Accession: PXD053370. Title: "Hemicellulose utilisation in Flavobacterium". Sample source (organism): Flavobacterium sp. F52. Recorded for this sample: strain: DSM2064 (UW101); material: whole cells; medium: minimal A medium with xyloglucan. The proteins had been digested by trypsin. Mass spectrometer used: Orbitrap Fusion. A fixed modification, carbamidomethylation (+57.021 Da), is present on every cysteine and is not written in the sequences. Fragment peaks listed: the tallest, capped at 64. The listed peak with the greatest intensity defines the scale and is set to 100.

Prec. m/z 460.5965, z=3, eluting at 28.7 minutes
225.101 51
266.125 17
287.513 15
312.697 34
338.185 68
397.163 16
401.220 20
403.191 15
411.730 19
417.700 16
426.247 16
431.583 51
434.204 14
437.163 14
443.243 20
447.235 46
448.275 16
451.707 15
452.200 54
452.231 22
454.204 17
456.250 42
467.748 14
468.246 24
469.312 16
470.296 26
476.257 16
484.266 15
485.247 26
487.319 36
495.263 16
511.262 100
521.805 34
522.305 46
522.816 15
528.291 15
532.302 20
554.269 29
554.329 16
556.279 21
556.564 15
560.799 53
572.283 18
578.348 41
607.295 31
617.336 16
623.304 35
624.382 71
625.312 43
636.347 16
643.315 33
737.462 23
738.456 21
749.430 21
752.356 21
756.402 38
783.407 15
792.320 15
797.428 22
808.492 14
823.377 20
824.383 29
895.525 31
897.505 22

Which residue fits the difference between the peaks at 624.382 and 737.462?
A difference of 113.080 is observed; it matches leucine or isoleucine (L/I), residue mass 113.084.

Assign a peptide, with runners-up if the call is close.
SHLFSALHQVLK
Estimated confidence: very high
Alternatives: n/a

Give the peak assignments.
y4: 487.319
y5: 624.382
y5²⁺: 312.697
y6: 737.462
y7: 808.492
y8: 895.525
y8²⁺: 448.275
y9²⁺: 521.805
y10²⁺: 578.348
y11³⁺: 431.583
b2: 225.101
b3: 338.185
b4: 485.247
b5: 572.283
b6: 643.315
b7: 756.402
b8²⁺: 447.235
b9²⁺: 511.262
b10²⁺: 560.799
b11²⁺: 617.336
y4-H2O: 469.312
y4-NH3: 470.296
b5-H2O: 554.269
b6-H2O: 625.312
int. HQ: 266.125